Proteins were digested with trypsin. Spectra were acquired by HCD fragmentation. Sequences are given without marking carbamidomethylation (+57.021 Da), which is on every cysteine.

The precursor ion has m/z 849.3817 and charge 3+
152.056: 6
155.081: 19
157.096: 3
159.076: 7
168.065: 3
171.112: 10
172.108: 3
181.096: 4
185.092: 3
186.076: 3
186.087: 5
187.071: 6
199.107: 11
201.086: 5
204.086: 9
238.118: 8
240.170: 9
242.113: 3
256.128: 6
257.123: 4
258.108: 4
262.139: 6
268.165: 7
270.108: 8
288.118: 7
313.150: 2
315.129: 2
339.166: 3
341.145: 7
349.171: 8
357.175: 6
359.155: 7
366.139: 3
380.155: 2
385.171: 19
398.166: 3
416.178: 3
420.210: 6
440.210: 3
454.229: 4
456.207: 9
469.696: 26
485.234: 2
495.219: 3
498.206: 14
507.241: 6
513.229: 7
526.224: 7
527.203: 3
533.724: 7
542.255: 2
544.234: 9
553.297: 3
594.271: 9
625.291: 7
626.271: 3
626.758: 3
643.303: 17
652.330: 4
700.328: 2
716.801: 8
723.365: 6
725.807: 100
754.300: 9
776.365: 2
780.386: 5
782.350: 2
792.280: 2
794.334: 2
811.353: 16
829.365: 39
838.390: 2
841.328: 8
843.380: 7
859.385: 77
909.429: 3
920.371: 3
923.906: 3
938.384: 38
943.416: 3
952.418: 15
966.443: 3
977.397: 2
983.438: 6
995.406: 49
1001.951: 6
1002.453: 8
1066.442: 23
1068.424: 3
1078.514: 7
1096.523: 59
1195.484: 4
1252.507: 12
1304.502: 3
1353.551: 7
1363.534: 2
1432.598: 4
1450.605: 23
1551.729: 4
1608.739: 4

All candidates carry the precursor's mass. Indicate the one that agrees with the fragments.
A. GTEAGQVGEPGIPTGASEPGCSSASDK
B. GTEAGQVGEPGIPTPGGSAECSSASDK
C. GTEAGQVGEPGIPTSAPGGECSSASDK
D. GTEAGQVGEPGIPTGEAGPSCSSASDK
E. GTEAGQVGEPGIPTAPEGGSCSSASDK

D

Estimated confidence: 99%
Peaks accounted for:
262.139	y2
349.171	y3
420.210	y4
507.241	y5
594.271	y6
754.300	y7
841.328	y8
938.384	y9
469.696	y9++
995.406	y10
498.206	y10++
1066.442	y11
533.724	y11++
1195.484	y12
1252.507	y13
626.758	y13++
1353.551	y14
1450.605	y15
725.807	y15++
782.350	y16++
859.385	y18++
923.906	y19++
952.418	y20++
1001.951	y21++
159.076	b2
288.118	b3
359.155	b4
416.178	b5
544.234	b6
643.303	b7
700.328	b8
829.365	b9
983.438	b11
1096.523	b12
1551.729	b17
1608.739	b18
920.371	y9-H2O
977.397	y10-H2O
1432.598	y15-H2O
716.801	y15-H2O++
943.416	y20-H2O++
270.108	b3-H2O
341.145	b4-H2O
398.166	b5-H2O
526.224	b6-H2O
527.203	b6-NH3
625.291	b7-H2O
626.271	b7-NH3
811.353	b9-H2O
1078.514	b12-H2O
843.380	p-H2O+++
155.081	internal PG
157.096	internal VG
171.112	internal GI
181.096	internal PT-H2O
185.092	internal PS
186.087	internal GQ
187.071	internal GE
199.107	internal PT
201.086	internal EA
238.118	internal PTG-H2O
242.113	internal GPS
256.128	internal PTG
257.123	internal AGQ
258.108	internal EAG
268.165	internal PGI
313.150	internal AGPS
315.129	internal GEAG
385.171	internal PTGE
456.207	internal PTGEA
513.229	internal PTGEAG
1002.453	y21++ isotope